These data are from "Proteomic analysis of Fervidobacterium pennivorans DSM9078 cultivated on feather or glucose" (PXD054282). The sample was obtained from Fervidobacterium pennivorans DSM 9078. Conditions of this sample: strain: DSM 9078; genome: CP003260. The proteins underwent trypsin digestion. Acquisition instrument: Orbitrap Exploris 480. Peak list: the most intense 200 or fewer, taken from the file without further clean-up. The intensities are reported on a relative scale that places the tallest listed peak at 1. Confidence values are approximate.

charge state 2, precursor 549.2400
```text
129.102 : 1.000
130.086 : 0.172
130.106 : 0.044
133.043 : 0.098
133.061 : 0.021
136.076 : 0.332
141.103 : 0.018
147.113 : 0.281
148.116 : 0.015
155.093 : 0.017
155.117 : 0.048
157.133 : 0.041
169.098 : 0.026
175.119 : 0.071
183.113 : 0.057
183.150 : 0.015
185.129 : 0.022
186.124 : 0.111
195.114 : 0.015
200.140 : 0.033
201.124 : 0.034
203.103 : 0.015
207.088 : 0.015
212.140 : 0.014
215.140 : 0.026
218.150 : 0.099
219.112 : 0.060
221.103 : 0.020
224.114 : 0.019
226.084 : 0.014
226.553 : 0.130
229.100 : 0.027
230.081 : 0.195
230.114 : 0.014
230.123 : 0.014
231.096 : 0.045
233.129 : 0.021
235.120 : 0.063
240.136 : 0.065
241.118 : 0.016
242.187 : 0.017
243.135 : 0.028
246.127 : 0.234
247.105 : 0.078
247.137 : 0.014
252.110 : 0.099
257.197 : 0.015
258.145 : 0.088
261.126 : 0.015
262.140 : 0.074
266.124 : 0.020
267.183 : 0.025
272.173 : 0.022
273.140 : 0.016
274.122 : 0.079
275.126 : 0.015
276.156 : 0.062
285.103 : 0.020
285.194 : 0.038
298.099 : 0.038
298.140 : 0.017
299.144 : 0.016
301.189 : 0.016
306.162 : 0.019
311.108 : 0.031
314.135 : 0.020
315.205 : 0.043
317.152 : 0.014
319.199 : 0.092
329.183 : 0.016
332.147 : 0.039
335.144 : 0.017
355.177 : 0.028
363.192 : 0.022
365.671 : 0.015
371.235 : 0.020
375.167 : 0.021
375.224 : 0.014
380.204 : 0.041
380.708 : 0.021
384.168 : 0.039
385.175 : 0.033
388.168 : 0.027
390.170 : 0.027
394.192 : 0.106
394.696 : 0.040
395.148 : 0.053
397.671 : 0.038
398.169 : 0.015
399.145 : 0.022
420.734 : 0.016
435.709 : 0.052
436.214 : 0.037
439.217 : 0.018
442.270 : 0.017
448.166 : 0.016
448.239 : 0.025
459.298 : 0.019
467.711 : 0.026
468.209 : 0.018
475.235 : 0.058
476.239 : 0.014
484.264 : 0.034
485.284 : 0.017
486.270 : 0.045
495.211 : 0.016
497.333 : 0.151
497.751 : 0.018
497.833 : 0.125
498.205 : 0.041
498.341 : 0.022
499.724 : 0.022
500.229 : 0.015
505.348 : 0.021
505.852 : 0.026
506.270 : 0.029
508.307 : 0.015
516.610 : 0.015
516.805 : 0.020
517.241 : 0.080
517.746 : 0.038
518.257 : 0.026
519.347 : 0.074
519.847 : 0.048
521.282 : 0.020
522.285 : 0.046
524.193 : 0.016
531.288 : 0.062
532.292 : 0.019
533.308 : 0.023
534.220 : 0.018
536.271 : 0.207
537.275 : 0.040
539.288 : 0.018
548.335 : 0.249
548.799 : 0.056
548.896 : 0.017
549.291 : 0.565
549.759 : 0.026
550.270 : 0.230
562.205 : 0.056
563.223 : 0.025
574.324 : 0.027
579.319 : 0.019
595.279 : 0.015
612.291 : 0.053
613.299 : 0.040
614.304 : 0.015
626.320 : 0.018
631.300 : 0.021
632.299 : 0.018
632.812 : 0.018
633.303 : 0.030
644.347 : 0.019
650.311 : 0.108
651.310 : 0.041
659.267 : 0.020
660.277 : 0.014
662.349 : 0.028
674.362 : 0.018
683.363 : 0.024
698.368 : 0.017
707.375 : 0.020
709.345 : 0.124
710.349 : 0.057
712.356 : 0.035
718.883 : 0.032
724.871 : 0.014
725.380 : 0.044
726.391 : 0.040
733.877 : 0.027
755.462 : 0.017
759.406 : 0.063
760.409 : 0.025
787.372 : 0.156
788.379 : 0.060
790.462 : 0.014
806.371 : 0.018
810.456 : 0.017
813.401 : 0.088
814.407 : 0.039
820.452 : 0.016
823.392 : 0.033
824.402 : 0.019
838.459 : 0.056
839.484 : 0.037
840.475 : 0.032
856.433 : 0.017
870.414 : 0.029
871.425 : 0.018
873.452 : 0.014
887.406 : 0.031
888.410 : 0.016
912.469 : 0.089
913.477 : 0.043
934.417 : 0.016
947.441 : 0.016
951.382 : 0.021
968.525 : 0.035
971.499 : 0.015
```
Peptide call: YM[Oxidation]HNPYEK
Chance of being right: 0.99
Molecular formula: C49H68N12O15S | Theoretical neutral mass: 1096.4648 Da | Precursor mass error: +0.6 ppm | Explained intensity: 33% | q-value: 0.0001 | Protein: Peptidase family protein (Ferpe_1345, H9UD29) | Residues: 313-320 | Precursor neutral mass: 1096.465 Da | Order taken from the database: none
Peaks accounted for:
129.102  y1-H2O
130.086  y1-NH3
130.106  y1-H2O iso1
136.076  imm Y
147.113  y1
148.116  y1 iso1
258.145  y2-H2O
276.156  y2
311.108  b2
317.152  y5-NH3²⁺
375.167  int. NPY
384.168  b3-CH4SO
390.170  int. PYE
394.192  y6²⁺
394.696  y6²⁺ iso1
399.145  int. M[Oxidation]HN
435.709  y7-CH4SO²⁺
436.214  y7-CH4SO²⁺ iso1
439.217  y3
448.166  b3
467.711  y7²⁺
468.209  y7²⁺ iso1
517.241  parent-CH4SO²⁺
517.746  parent-CH4SO²⁺ iso1
518.257  y4-H2O
536.271  y4
537.275  y4 iso1
562.205  b4
650.311  y5
651.310  y5 iso1
659.267  b5
660.277  b5 iso1
787.372  y6
788.379  y6 iso1
870.414  y7-CH4SO
934.417  y7
951.382  b7
Probably co-isolated: C[Carbamidomethyl]LNPHC[Carbamidomethyl]PAK [z=2] - y2 218.150, b2 274.122, y3 315.205, b3 388.168, y4 475.235, y5 612.291, y6 709.345, y7 823.392